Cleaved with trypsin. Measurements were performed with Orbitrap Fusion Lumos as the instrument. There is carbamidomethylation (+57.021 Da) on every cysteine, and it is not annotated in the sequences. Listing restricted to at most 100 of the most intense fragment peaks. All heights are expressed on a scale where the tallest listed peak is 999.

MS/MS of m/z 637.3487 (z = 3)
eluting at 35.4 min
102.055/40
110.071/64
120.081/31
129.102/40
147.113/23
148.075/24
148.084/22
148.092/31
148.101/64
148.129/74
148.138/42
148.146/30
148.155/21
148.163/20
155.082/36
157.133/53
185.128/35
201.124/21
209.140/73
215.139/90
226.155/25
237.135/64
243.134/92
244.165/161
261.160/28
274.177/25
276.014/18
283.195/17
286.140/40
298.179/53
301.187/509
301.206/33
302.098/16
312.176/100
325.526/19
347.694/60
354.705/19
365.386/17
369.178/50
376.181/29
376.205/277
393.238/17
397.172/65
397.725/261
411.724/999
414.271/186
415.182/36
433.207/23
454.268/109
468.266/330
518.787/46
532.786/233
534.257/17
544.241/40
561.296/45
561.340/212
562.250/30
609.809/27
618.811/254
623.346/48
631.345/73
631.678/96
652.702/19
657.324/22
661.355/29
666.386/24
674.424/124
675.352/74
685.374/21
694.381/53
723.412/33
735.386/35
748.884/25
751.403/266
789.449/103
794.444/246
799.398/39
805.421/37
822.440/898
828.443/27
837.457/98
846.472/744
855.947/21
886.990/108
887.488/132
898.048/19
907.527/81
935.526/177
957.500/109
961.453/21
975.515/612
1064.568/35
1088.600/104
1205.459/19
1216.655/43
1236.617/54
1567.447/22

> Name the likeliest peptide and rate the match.
HVRVMAGALEGDIFIGPK [very high, 99%]

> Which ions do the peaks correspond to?
147.113 [y1], 244.165 [y2], 301.187 [y3], 414.271 [y4], 561.340 [y5], 674.424 [y6], 789.449 [y7], 846.472 [y8], 975.515 [y9], 1088.600 [y10], 1216.655 [y12], 837.457 [y16++], 886.990 [y17++], 237.135 [b2], 393.238 [b3], 623.346 [b5], 312.176 [b5++], 694.381 [b6], 347.694 [b6++], 751.403 [b7], 376.205 [b7++], 822.440 [b8], 411.724 [b8++], 935.526 [b9], 468.266 [b9++], 1064.568 [b10], 532.786 [b10++], 561.296 [b11++], 1236.617 [b12], 618.811 [b12++], 675.352 [b13++], 748.884 [b14++], 129.102 [y1-H2O], 226.155 [y2-H2O], 957.500 [y9-H2O], 828.443 [y16-H2O++], 609.809 [b12-H2O++], 209.140 [a2], 666.386 [a6], 723.412 [a7], 794.444 [a8], 907.527 [a9], 631.345 [prec-H2O+++], 631.678 [prec-NH3+++], 155.082 [internal GP], 157.133 [internal AL-CO], 185.128 [internal AL], 215.139 [internal LE-CO], 243.134 [internal LE], 261.160 [internal IF], 286.140 [internal GDI], 302.098 [internal EGD], 415.182 [internal LEGD], 433.207 [internal GDIF], 102.055 [Imm-E], 110.071 [Imm-H], 120.081 [Imm-F], 887.488 [y17++ isotope]